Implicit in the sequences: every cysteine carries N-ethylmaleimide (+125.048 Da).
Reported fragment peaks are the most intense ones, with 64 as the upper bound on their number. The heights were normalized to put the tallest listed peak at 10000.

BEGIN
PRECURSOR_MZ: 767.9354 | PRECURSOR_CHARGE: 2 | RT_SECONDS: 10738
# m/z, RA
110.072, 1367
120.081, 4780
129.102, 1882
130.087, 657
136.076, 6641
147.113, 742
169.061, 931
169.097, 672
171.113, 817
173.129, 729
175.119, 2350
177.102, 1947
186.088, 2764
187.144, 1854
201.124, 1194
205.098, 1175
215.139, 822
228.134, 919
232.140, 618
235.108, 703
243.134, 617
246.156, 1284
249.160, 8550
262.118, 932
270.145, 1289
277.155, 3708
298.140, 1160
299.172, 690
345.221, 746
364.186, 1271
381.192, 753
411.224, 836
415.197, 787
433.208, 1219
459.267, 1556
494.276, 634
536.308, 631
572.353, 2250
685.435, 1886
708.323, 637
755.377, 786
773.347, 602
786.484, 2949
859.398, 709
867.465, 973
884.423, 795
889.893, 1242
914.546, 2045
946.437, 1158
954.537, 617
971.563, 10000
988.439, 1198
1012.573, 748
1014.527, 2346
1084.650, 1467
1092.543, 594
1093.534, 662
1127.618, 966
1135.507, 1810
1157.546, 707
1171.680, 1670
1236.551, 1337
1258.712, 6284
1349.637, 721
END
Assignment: YISSLGQTILNVAR - 99%
Chemical formula: C68H115N19O21
Theoretical neutral mass: 1533.8515 Da
Intensity explained: 62%
Backbone bonds with an ion: 12 of 13
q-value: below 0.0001
From protein: Regulator of telomere elongation helicase 1 homolog (Rtel1, Q9W484)
Residues: 538-551
Taxon: Drosophila melanogaster
Order not shown by the fragments: Y1-I2
Peaks accounted for:
y(1) +R: 175.119
y(2) +A: 246.156
y(3) +V: 345.221
y(4) +N: 459.267
y(5) +L: 572.353
y(6) +I: 685.435
y(7) +T: 786.484
y(8) +Q: 914.546
y(9) +G: 971.563
y(10) +L: 1084.650
y(11) +S: 1171.680
y(12) +S: 1258.712
b(2) +YI: 277.155
b(3) +S: 364.186
y(9)-NH3: 954.537
b(4)-H2O: 433.208
a(2): 249.160
int. LG: 171.113
int. IS-CO: 173.129
int. GQ: 186.088
int. TI-CO: 187.144
int. IS: 201.124
int. TI: 215.139
int. LN: 228.134
int. LGQ: 299.172
immonium Y: 136.076

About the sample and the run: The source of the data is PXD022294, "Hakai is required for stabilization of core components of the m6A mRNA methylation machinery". The sample was prepared from Drosophila melanogaster. Sample details: strain: S2R+; material: cells; genotype: control knockdown (lacZ dsRNA). Protein digestion was performed with trypsin. Spectra were acquired by HCD fragmentation; the instrument was Q Exactive Plus.